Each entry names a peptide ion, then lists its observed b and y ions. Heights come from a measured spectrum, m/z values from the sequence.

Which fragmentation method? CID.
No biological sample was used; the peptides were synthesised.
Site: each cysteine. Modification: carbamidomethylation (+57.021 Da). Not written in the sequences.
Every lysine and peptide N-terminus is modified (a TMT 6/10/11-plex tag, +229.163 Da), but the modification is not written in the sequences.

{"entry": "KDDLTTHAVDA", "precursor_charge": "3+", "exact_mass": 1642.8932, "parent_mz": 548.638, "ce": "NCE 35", "x": [205.082, 304.150, 351.731, 409.245, 465.787, 471.730, 512.246, 516.310, 529.243, 566.834, 613.294, 635.364, 670.882, 720.417, 827.426], "I": [10, 5, 19, 81, 14, 100, 14, 29, 14, 57, 14, 81, 90, 19, 10], "annotation": ["y2", "y3", "b2^2", "b3^2", "b4^2", "y9^2", "y5", "b5^2", "y10^2", "b6^2", "y6", "b7^2", "b8^2", "b9^2", "y8"]}

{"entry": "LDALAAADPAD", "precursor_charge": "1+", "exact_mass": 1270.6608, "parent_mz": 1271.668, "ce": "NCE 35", "x": [458.281, 529.318, 642.402, 713.440, 784.477, 855.514, 970.541, 1067.593, 1138.631], "I": [8, 6, 10, 15, 16, 15, 100, 1, 6], "annotation": ["b2", "b3", "b4", "b5", "b6", "b7", "b8", "b9", "b10"]}

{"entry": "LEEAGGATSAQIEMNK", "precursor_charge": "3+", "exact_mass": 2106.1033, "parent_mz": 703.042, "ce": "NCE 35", "x": [343.254, 375.704, 376.276, 432.247, 472.297, 490.319, 496.276, 531.794, 575.310, 601.339, 621.359, 625.834, 661.353, 672.377, 689.864, 729.398, 750.402, 786.419, 818.414, 857.457, 863.486, 882.935, 958.504, 991.544, 1045.536, 1062.582, 1116.573, 1244.632, 1250.661, 1357.716], "I": [4, 4, 39, 8, 8, 67, 6, 4, 4, 10, 59, 4, 8, 18, 6, 8, 100, 12, 2, 29, 27, 2, 18, 16, 14, 8, 20, 18, 4, 4], "annotation": ["b1", "y4^2", "y1", "y5^2", "b2", "y2", "y6^2", "y7^2", "y8^2", "b3", "y3", "y9^2", "y10^2", "b4", "y11^2", "b5", "y4", "b6", "y14^2", "b7", "y5", "y15^2", "b8", "y6", "b9", "y7", "b10", "b11", "y9", "b12"]}

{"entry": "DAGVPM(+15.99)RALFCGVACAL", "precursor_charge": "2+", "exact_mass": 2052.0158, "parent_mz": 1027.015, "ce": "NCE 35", "x": [345.197, 363.170, 416.234, 434.207, 473.256, 522.279, 533.275, 572.324, 578.821, 590.297, 619.313, 652.355, 669.377, 692.830, 732.370, 741.357, 750.327, 760.881, 790.891, 810.415, 816.412, 819.402, 845.934, 854.920, 897.396, 925.949, 961.468, 972.513, 1010.480, 1043.551, 1081.517, 1156.635, 1237.618, 1303.703, 1384.653, 1463.734, 1481.706, 1520.755, 1580.775, 1619.823, 1637.796, 1690.861, 1708.833], "I": [64, 4, 17, 3, 50, 1, 1, 100, 1, 4, 4, 4, 7, 7, 8, 7, 24, 19, 4, 39, 7, 8, 44, 19, 21, 81, 96, 58, 11, 6, 19, 19, 10, 21, 7, 7, 67, 3, 3, 11, 7, 12, 38], "annotation": ["b1", "y3", "b2", "y4", "b3", "b8^2", "y5", "b4", "b9^2", "y6", "y11^2", "b10^2", "b5", "y12^2", "b11^2", "y13^2", "y7", "b12^2", "y14^2", "b13^2", "b6", "y15^2", "b14^2", "y16^2", "y8", "b15^2", "b16^2", "b7", "y9", "b8", "y10", "b9", "y11", "b10", "y12", "b11", "y13", "b12", "y14", "b13", "y15", "b14", "y16"]}